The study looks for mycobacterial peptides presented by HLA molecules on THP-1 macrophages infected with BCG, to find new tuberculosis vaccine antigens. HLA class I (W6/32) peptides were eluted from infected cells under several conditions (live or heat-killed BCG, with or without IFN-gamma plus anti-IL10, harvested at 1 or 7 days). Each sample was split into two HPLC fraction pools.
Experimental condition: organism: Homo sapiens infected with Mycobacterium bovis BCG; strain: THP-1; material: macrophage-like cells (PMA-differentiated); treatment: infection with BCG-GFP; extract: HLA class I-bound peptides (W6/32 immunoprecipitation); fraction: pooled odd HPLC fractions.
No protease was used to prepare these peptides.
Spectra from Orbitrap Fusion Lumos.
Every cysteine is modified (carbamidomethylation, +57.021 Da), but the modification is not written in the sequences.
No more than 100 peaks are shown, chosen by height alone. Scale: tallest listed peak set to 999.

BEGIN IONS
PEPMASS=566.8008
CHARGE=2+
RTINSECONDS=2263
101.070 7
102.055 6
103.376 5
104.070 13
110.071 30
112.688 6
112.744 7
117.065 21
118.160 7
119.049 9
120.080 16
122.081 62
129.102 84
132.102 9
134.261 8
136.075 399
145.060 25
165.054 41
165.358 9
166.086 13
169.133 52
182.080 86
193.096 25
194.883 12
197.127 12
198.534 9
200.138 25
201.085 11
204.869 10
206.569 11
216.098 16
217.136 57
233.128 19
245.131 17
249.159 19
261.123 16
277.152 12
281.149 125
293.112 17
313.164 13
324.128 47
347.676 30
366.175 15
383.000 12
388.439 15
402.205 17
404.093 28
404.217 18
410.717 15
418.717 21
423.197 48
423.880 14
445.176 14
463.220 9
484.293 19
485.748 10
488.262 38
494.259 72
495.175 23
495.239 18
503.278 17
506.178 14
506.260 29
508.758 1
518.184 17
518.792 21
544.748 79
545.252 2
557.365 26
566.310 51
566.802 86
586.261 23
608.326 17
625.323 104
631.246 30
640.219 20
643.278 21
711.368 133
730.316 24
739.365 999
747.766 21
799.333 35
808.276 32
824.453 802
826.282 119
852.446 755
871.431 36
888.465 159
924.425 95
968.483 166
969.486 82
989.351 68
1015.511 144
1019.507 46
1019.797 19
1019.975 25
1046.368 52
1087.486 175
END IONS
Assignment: LMSRHNIYV
How sure: 99%
Formula: C50H81N15O13S
Error: +1.0 ppm
Share of listed intensity explained: 63%
Bonds covered: 7 of 8
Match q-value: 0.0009
Neutral mass: 1131.587 Da
Residues whose order the peaks leave open: S3-R4
Assignments:
ion	m/z
b6	739.365
a7	824.453
b7	852.446
Y immonium	136.075
y7	888.465
b8	1015.511
a6	711.368
y2	281.149
b5	625.323
precursor(2+)	566.802
a2	217.136
y8	1019.507
b4	488.262
y7-NH3	871.431
H immonium	110.071
IY-CO internal	249.159
SRHN internal	495.239
b2	245.131
b5(2+)	313.164
IY internal	277.152